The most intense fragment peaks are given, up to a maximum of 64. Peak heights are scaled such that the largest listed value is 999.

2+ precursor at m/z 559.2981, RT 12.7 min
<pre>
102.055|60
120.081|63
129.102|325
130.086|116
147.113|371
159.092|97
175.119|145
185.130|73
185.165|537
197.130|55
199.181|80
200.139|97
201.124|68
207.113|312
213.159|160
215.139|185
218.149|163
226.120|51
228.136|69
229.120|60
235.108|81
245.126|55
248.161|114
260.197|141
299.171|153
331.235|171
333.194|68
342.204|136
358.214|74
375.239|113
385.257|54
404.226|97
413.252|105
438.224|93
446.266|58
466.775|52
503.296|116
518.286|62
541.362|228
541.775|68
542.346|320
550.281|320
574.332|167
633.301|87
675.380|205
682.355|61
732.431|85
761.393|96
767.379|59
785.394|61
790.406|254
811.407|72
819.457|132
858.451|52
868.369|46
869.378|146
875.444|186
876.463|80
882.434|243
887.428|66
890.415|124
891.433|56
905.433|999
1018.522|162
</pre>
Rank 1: VLDDTAVQTR
Reliability: 0.99
Runners-up: none
Modifications: none | Error: +3.7 ppm | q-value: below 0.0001 | Species: Cellulophaga lytica
Labelled peaks:
<pre>
102.055|60 (unknown)
120.081|63 (unknown)
129.102|325 (unknown)
130.086|116 (unknown)
147.113|371 (unknown)
159.092|97 (unknown)
175.119|145 (y1)
185.130|73 (unknown)
185.165|537 (a2)
197.130|55 (unknown)
199.181|80 (unknown)
200.139|97 (unknown)
201.124|68 (unknown)
207.113|312 (unknown)
213.159|160 (b2)
215.139|185 (unknown)
218.149|163 (unknown)
226.120|51 (unknown)
228.136|69 (unknown)
229.120|60 (unknown)
235.108|81 (unknown)
245.126|55 (unknown)
248.161|114 (unknown)
260.197|141 (unknown)
299.171|153 (internal AVQ)
331.235|171 (unknown)
333.194|68 (unknown)
342.204|136 (unknown)
358.214|74 (unknown)
375.239|113 (unknown)
385.257|54 (unknown)
404.226|97 (y3)
413.252|105 (unknown)
438.224|93 (unknown)
446.266|58 (unknown)
466.775|52 (unknown)
503.296|116 (y4)
518.286|62 (unknown)
541.362|228 (unknown)
541.775|68 (unknown)
542.346|320 (unknown)
550.281|320 (unknown)
574.332|167 (y5)
633.301|87 (unknown)
675.380|205 (y6)
682.355|61 (unknown)
732.431|85 (unknown)
761.393|96 (unknown)
767.379|59 (unknown)
785.394|61 (unknown)
790.406|254 (y7)
811.407|72 (unknown)
819.457|132 (unknown)
858.451|52 (unknown)
868.369|46 (unknown)
869.378|146 (unknown)
875.444|186 (unknown)
876.463|80 (unknown)
882.434|243 (unknown)
887.428|66 (y8-H2O)
890.415|124 (unknown)
891.433|56 (unknown)
905.433|999 (y8)
1018.522|162 (y9)
</pre>

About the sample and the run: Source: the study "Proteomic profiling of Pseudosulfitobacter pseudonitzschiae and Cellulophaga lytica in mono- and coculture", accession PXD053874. The study covers Cellulophaga lytica and Pseudosulfitobacter pseudonitzschiae. Experimental condition: material: cells from agar colonies; medium: RMAR agar (1.2% agar). Digestion: trypsin. The instrument in this experiment was Orbitrap Exploris 480; ions were fragmented by HCD.